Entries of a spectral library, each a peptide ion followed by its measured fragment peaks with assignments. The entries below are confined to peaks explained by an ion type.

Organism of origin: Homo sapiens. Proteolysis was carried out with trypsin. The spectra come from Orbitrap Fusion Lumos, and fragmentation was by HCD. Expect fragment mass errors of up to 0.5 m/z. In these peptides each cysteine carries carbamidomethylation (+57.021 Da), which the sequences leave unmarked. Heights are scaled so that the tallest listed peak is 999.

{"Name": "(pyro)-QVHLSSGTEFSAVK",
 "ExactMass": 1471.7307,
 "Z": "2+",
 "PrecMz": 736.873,
 "peak_list": [[110.16, 110, "H immonium"], [120.14, 120, "F immonium"], [129.13, 247, "y1-H2O"], [147.08, 283, "y1"], [246.18, 165, "y2"], [317.25, 94, "y3"], [320.19, 267, "a3"], [348.16, 999, "b3"], [404.35, 142, "y4"], [433.25, 256, "a4"], [461.26, 429, "b4"], [462.25, 160, "b4 13C"], [548.25, 137, "b5"], [551.33, 149, "y5"], [632.03, 226, "y12^2+"], [728.09, 218, "precursor-H2O^2+"], [838.40, 156, "y8"], [839.34, 90, "y8 13C"], [922.44, 187, "b9"], [923.49, 106, "b9 13C"], [925.41, 266, "y9"], [926.45, 171, "y9 13C"], [1012.47, 760, "y10"], [1013.46, 490, "y10 13C"], [1069.55, 115, "b10"], [1125.56, 354, "y11"], [1126.60, 185, "y11 13C"], [1138.44, 135, "b11-H2O"], [1209.52, 113, "b12-H2O"], [1210.66, 86, "b12-H2O 13C"]]}
Confidence in the match: 0.99